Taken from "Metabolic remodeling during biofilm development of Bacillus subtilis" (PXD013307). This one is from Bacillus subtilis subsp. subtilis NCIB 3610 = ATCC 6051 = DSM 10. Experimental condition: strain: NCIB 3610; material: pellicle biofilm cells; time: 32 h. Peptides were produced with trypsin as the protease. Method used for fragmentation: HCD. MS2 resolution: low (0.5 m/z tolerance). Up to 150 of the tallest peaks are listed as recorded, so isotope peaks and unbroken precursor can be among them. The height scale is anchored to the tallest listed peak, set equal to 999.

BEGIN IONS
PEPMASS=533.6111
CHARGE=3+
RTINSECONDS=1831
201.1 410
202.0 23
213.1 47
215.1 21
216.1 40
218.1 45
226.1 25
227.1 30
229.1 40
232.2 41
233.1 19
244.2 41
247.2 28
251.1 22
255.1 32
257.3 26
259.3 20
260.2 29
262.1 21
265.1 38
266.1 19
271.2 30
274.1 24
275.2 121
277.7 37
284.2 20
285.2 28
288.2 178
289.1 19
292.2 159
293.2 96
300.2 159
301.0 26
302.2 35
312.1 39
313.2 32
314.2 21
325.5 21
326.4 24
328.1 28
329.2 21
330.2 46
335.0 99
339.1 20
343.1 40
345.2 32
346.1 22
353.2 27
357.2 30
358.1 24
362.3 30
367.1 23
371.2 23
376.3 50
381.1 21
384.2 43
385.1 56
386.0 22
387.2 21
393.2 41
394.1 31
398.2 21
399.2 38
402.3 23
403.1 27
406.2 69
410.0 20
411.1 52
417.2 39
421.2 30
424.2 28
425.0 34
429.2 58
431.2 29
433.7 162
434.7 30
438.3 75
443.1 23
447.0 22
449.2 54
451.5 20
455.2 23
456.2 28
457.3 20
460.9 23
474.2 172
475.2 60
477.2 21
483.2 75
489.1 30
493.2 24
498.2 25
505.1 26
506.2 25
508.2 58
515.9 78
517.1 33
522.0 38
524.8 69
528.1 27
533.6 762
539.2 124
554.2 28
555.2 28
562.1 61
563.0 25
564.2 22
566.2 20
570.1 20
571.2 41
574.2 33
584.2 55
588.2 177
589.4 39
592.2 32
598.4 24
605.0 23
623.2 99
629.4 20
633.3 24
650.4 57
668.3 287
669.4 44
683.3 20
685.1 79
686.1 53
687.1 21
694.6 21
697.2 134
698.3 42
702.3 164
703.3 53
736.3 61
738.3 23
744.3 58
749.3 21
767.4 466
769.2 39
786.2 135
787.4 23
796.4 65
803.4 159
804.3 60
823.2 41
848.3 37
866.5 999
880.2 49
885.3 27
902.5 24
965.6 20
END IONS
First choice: YKYEIVTNNGEIR, confident, 99%
Theoretical neutral mass: 1597.8100 Da
Mass error: +0.9 ppm
Explained intensity: 17%
Backbone bonds with an ion: 10 of 12
Protein: 1,4-alpha-glucan branching enzyme GlgB (glgB, P39118)
Residues: 89-101
Neutral mass: 1597.811 Da
Residues whose order the peaks leave open: Y1-K2, I12-R13
Explained peaks:
m/z 288.2: y2
m/z 417.2: y3
m/z 474.2: y4
m/z 588.2: y5
m/z 702.3: y6
m/z 803.4: y7
m/z 902.5: y8
m/z 292.2: b2
m/z 455.2: b3
m/z 584.2: b4
m/z 697.2: b5
m/z 796.4: b6
m/z 475.2: y4 isotope
m/z 589.4: y5 isotope
m/z 698.3: b5 isotope
m/z 703.3: y6 isotope
m/z 804.3: y7 isotope